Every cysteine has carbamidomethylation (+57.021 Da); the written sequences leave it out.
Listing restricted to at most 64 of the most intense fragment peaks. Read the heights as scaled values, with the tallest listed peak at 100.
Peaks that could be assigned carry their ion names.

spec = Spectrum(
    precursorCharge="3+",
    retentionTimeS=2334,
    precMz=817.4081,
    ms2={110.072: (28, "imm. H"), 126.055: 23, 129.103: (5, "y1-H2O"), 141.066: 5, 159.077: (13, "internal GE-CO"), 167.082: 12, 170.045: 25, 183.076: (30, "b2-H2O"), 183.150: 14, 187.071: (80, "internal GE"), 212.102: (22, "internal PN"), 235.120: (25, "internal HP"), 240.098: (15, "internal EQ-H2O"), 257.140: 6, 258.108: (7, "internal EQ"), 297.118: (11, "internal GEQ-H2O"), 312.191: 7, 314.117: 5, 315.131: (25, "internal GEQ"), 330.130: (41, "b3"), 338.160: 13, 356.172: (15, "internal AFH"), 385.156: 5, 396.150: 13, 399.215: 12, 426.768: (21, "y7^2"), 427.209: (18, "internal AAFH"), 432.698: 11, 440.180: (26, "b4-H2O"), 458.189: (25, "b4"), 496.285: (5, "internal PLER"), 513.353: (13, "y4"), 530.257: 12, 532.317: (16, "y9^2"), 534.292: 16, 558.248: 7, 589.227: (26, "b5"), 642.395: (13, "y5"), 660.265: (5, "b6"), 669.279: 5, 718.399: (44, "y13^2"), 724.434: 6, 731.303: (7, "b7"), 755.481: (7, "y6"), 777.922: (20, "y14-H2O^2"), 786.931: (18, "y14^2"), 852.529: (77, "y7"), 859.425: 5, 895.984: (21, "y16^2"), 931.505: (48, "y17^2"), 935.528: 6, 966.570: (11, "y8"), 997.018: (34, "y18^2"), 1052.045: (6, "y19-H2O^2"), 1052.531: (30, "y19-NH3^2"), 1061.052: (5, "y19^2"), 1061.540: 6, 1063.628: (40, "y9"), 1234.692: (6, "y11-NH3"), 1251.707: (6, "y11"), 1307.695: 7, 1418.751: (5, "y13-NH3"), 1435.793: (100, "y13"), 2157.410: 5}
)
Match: (+42.01)-TGEQMAAFHPSSTPNPLERPIK, near certain, 99%
Modifications: acetylation on the N-terminus; Theoretical neutral mass: 2449.2060 Da; From protein: Rho GTPase-activating protein 25 (ARHGAP25, P42331); Taxon: Homo sapiens; Neutral mass: 2449.202 Da

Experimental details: The material is from Homo sapiens. The technique used to fragment the peptides was HCD.